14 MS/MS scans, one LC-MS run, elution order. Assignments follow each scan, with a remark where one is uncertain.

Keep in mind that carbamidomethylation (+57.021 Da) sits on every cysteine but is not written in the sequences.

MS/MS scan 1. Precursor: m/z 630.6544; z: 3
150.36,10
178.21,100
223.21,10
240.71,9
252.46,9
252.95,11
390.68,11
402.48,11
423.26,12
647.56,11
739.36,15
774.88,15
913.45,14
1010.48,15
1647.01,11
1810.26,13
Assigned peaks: y14^2 739.36 | y10 1010.48 | y15^2 774.88 | y9 913.45
Leading candidate: K[+114.0429]VAHSDKPGSTSTASFR 0.90
Precursor mass error: +1.2 ppm; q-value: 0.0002

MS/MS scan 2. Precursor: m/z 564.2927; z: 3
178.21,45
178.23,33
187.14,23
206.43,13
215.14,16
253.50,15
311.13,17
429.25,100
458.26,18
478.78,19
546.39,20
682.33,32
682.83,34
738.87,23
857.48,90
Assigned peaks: y10^2+i 682.83 | y10^2 682.33 | y11^2 738.87 | a2 187.14 | y4 458.26 | b2 215.14
Leading candidate: ITICK[+114.0429]SCQKPVDK 0.45; alternatively ITICKSCQK[+114.0429]PVDK 0.45
Localization is not certain.

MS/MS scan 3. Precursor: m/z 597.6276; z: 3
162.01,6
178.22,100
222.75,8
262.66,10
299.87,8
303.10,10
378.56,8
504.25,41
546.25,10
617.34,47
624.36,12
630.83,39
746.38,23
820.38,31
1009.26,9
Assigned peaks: y6 617.34 | y5 504.25 | y7 746.38
Leading candidate: KDEPDAFK[+114.0429]ELGTGNR 0.35; alternatively K[+114.0429]DEPDAFKELGTGNR 0.25
Localization is not certain.

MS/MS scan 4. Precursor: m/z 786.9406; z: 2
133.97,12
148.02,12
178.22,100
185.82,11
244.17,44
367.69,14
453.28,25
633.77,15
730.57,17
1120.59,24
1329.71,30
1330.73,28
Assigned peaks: y2 244.17 | b11 1329.71 | y12 1330.73 | b3 453.28
Leading candidate: K[+114.0429]PLPDHVSIVEPK 0.90
Precursor mass error: -0.3 ppm; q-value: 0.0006

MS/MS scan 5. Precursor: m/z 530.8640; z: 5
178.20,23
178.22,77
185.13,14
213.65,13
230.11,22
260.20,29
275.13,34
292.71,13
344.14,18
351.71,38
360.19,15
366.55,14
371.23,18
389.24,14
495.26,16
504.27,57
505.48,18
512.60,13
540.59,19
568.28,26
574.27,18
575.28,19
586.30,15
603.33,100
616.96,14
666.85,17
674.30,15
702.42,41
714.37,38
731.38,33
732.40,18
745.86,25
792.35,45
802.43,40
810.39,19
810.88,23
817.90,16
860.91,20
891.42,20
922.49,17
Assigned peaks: y5 603.33 | y4 504.27 | y7 802.43 | y6-NH3 714.37 | b2 275.13 | y6 731.38 | y2 260.20 | b12^2 745.86 | b13^2+i 810.88 | int. TQ 230.11 | b14^2 860.91 | b13^3 540.59 | b13^2 810.39 | b14^3 574.27 | y3-H2O 371.23 | b3-H2O 344.14 | y5-NH3 586.30 | b15^3 616.96 | y3 389.24
Leading candidate: HHSENKGLDK[+114.0429]VMETQAQVDELK 0.50; alternatively HHSENK[+114.0429]GLDKVMETQAQVDELK 0.40
Localization is not certain.

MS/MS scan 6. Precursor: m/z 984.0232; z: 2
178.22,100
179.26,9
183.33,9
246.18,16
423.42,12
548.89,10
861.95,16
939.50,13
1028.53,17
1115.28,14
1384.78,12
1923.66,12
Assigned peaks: y9 1028.53 | y2 246.18 | b7 939.50
Leading candidate: VFAEHK[+114.0429]ISYSGQFLVK 0.60

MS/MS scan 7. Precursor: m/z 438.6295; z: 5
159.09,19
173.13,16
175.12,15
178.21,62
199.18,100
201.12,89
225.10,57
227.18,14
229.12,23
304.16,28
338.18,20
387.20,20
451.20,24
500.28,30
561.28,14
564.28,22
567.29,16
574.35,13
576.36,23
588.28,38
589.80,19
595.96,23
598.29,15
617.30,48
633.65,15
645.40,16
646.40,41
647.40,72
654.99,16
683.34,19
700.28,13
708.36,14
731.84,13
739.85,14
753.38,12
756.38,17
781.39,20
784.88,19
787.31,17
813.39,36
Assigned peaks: a2 199.18 | y13^3 617.30 | y12^3 588.28 | y11^2 813.39 | y4-CH4SO 500.28 | y2 304.16 | y3 451.20 | y4 564.28 | int. LSH 338.18 | y3-CH4SO 387.20 | y11-CH4SO^2 781.39 | imm. W 159.09 | y8^2 589.80 | y14^3 654.99 | y1 175.12 | b2 227.18 | y10^2 739.85
Leading candidate: ILLSHFNWDKEK[+114.0429]LM[+15.9949]ER 0.65; alternatively ILLSHFNWDK[+114.0429]EKLM[+15.9949]ER 0.35
Localization is not certain.

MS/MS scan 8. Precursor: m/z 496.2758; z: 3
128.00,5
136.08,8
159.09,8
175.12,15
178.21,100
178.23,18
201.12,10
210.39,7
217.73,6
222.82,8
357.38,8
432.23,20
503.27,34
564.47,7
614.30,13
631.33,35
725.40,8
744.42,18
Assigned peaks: y5 631.33 | y4 503.27 | y3 432.23 | y6 744.42 | y1 175.12 | y5-NH3 614.30 | int. SL 201.12 | b6-H2O 725.40 | imm. W 159.09
Leading candidate: QSLATK[+114.0429]IQAAWR 0.90
Precursor mass error: +0.2 ppm; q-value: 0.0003

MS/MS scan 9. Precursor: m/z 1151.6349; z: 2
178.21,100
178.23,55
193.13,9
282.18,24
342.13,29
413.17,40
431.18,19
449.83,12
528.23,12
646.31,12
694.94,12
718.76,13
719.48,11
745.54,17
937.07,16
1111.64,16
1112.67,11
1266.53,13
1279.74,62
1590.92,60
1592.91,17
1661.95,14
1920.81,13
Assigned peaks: y11 1279.74 | y14 1590.92 | b4-H2O 413.17 | b3-H2O 342.13 | int. APL 282.18 | b4 431.18 | y9 1111.64 | y15 1661.95 | b5 528.23
Leading candidate: [+42.0106]-SETAPLAPTIPAPAEK[+114.0429]TPVKK 0.45; alternatively [+42.0106]-SETAPLAPTIPAPAEKTPVK[+114.0429]K 0.40
Localization is not certain.

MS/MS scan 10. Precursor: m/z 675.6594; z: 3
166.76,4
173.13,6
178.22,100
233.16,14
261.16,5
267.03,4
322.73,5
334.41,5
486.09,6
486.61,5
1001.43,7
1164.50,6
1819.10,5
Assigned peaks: a2 233.16 | y7 1001.43 | y8 1164.50 | b2 261.16
Leading candidate: FISLASLEYSDYSK[+114.0429]CK 0.60

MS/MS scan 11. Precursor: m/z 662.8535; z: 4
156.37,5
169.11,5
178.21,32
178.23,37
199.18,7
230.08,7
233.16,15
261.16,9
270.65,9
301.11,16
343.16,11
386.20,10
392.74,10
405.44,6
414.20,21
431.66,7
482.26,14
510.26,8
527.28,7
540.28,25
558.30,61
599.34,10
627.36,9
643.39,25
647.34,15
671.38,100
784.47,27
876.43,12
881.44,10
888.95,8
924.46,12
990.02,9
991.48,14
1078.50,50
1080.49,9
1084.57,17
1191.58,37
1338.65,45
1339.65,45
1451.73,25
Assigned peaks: b6 671.38 | b5 558.30 | y8 1078.50 | y10+i 1339.65 | y10 1338.65 | y9 1191.58 | b7 784.47 | y11 1451.73 | b5-H2O 540.28 | a6 643.39 | int. IADN 414.20 | b10 1084.57 | int. ADN 301.11 | int. IF-CO 233.16 | y4 647.34 | y7 991.48 | y15-NH3^2 924.46 | y6 876.43 | int. DNI 343.16 | b7^2 392.74 | b11^2 599.34 | int. IF 261.16 | b5-H2O^2 270.65 | y14-NH3^2 888.95 | int. DN 230.08
Leading candidate: RQATTIIADNIIFLSDQTKEK[+114.0429]E 0.75; alternatively RQATTIIADNIIFLSDQTK[+114.0429]EKE 0.25
Localization is not certain.

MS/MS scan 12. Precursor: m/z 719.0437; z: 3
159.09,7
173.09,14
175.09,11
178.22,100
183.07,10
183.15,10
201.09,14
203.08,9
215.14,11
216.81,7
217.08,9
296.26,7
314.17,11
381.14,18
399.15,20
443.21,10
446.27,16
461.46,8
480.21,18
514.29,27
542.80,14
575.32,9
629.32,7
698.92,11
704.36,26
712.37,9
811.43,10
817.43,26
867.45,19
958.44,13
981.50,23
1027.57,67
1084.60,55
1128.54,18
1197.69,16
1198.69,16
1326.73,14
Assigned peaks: y8 1027.57 | y9 1084.60 | y8^2 514.29 | y5 704.36 | y6 817.43 | b4-H2O 399.15 | b11 1128.54 | y3 446.27 | y10+i 1198.69 | y10 1197.69 | y9^2 542.80 | y11 1326.73 | a2 173.09 | b2 201.09 | b9 958.44 | int. ELA 314.17 | int. ELAE 443.21 | b2-H2O 183.07 | y4 575.32 | int. DT 217.08
Leading candidate: EADTVELAELGPLLEEK[+114.0429]GK 0.95
Precursor mass error: +1.7 ppm; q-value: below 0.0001

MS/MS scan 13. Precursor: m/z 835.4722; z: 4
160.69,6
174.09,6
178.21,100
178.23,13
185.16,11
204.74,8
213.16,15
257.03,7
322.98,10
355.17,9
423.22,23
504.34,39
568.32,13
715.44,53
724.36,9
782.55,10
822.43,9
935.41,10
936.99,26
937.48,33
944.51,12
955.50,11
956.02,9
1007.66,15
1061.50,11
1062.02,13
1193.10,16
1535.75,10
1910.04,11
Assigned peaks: y13^2 715.44 | y9^2 504.34 | int. DPLP 423.22 | b2 213.16 | y9 1007.66 | a2 185.16 | b15^2 955.50 | y7 782.55
Leading candidate: LVAEK[+114.0429]MIWWANKDPLPPLDPQAIKPILK 0.40; alternatively LVAEKMIWWANK[+114.0429]DPLPPLDPQAIKPILK 0.15
Localization is not certain.

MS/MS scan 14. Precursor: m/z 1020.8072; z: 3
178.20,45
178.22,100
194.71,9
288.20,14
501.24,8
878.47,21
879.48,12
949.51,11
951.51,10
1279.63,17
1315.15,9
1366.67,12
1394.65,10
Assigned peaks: y7 878.47 | y11 1279.63 | y2 288.20 | y12 1366.67 | y8 949.51
Leading candidate: [+42.0106]-MEMEKEFEQIDK[+114.0429]SGSWAAIYQDIR 0.35; alternatively [+42.0106]-MEMEK[+114.0429]EFEQIDKSGSWAAIYQDIR 0.25
Localization is not certain.

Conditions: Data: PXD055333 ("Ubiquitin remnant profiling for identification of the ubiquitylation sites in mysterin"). The sample was prepared from Homo sapiens. Digestion: trypsin. The instrument was Orbitrap Fusion Lumos, and the fragmentation method was HCD.